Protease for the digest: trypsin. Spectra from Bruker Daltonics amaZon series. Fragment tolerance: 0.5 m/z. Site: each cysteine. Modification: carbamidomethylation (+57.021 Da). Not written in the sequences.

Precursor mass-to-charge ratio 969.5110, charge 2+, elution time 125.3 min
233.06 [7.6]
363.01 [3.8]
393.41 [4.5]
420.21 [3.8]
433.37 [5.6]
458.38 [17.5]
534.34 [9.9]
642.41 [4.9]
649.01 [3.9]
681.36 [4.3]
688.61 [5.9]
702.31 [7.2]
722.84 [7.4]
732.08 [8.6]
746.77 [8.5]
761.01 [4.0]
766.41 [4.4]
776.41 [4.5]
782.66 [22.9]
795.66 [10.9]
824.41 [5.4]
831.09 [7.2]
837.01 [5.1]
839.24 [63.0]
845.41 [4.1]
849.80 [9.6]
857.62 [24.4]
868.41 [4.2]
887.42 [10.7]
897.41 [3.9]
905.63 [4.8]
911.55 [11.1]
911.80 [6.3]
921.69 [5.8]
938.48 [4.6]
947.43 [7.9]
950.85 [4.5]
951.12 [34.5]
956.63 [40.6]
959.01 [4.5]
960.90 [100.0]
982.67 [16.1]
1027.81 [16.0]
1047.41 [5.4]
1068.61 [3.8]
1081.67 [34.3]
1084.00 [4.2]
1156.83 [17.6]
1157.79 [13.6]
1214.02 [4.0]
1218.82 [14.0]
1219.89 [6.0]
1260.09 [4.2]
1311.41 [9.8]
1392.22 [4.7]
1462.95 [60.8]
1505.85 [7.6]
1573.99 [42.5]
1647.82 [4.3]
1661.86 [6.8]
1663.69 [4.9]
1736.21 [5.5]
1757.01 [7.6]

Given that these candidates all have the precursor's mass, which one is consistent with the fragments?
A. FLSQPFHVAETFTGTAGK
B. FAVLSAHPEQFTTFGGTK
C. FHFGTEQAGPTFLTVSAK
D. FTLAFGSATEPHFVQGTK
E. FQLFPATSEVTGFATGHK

Answer: A, FLSQPFHVAETFTGTAGK.

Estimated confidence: 99%
Peaks accounted for: 433.37 = y5 | 534.34 = y6 | 681.36 = y7 | 782.66 = y8 | 911.55 = y9 | 982.67 = y10 | 1081.67 = y11 | 1218.82 = y12 | 1462.95 = y14 | 732.08 = y14++ | 857.62 = b7 | 956.63 = b8 | 1027.81 = b9 | 1156.83 = b10 | 1505.85 = b13 | 1573.99 = y15-NH3 | 458.38 = b4-H2O | 938.48 = b8-H2O | 960.90 = parent-H2O++ | 1157.79 = b10 13C | 1219.89 = y12 13C